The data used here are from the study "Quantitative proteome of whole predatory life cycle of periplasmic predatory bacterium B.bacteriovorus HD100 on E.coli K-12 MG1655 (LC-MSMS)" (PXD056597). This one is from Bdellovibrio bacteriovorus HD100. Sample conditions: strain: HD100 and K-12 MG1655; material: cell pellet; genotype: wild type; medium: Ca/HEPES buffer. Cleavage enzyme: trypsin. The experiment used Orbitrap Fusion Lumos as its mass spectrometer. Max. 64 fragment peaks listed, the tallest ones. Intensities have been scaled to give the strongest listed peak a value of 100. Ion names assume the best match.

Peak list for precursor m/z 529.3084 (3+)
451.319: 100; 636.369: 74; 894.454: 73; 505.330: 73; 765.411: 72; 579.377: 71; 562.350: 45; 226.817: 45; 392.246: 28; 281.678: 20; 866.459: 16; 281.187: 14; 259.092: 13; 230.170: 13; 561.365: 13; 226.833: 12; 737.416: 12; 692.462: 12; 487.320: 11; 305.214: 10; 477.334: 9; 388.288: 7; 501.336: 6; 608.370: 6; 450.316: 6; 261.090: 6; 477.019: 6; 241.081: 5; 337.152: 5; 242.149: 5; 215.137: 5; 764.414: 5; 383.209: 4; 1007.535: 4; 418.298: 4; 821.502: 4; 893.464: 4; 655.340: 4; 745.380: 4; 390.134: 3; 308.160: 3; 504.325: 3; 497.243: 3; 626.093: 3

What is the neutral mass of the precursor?
1584.903 Da; that is (m/z − 1.00728) times 3.

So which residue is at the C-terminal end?
K, lysine.

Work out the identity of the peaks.
451.319 y1+ +K[TMTpro] | 579.377 y2+ +Q | 692.462 y3+ +L | 821.502 y4+ +E | 392.246 b1+ +[TMTpro]-S | 505.330 b2+ +L | 636.369 b3+ +M | 765.411 b4+ +E | 894.454 b5+ +E | 1007.535 b6+ +L | 561.365 y2-H2O+ | 562.350 y2-NH3+ | 281.678 y2-NH3++ | 487.320 b2-H2O+ | 477.334 a2+ | 608.370 a3+ | 737.416 a4+ | 866.459 a5+ | 241.081 internal EE-H2O | 242.149 internal LQ | 259.092 internal EE | 261.090 internal ME | 390.134 internal MEE | 305.214 tag ion

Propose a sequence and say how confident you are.
[TMTpro]-SLMEELQK[TMTpro]
Confidence in the match: 0.99

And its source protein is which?
DNA mismatch repair protein MutS (mutS, Q6MLQ3), residues 808 to 815.

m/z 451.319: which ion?
Peak at m/z 451.319, assigned y1+: the last residue (K), charge 1+.

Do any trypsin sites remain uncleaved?
Zero missed sites.

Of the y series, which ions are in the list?
y1, y2, y3 and y4.